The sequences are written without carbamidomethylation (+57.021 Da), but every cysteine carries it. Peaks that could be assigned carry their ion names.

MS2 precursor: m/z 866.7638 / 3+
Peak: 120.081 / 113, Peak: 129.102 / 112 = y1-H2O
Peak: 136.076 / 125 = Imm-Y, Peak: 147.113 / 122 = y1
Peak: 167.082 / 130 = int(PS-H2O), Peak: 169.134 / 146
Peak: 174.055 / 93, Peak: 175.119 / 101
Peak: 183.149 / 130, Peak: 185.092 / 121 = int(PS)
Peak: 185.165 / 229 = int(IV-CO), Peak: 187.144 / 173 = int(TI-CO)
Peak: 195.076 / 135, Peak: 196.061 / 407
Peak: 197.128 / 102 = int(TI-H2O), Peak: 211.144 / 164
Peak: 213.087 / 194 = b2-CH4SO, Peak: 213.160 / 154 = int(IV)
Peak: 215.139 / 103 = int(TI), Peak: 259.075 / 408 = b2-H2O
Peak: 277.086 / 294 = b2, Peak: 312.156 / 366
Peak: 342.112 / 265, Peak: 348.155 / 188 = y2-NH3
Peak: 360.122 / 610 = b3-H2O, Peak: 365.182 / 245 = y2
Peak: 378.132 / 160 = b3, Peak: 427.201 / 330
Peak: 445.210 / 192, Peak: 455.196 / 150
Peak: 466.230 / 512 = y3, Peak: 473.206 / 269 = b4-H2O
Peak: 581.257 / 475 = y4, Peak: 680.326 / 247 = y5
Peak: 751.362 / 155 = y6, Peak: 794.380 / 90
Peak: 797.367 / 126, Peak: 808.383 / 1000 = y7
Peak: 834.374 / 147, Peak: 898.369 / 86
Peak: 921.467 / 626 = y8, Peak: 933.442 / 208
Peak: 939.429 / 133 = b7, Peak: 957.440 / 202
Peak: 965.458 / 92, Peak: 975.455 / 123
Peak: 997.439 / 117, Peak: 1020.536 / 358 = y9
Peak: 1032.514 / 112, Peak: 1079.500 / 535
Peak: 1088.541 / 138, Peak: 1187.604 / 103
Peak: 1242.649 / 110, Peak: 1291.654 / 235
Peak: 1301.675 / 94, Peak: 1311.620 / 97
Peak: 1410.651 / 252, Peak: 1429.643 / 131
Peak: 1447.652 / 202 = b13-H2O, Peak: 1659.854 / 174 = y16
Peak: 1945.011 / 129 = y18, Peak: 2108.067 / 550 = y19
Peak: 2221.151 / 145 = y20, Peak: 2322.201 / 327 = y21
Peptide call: EM(+15.99)TIYERPPSGSTIVLGAVDTW(+31.99)K
Assignment confidence: good, 90%
Formula: C114H180N28O39S | Calculated monoisotopic mass: 2597.2683 Da | Intensity explained: 61% | Cleavages seen: 14 of 22 | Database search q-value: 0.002 | Observed mass: 2597.270 Da

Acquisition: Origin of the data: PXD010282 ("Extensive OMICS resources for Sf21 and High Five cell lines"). The study's record names Spodoptera frugiperda and Trichoplusia ni. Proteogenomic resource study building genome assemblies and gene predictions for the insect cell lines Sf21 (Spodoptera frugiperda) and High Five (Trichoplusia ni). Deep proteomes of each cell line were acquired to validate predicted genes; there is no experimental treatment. Recorded for this sample: strain: Sf21; material: cells; extract: tryptic peptides, high pH reversed-phase prefractionated; method: MaxQuant Andromeda peak list, HCD FTMS. The digesting enzyme was trypsin. Charge deconvolution was applied to those fragments whose charge was readable.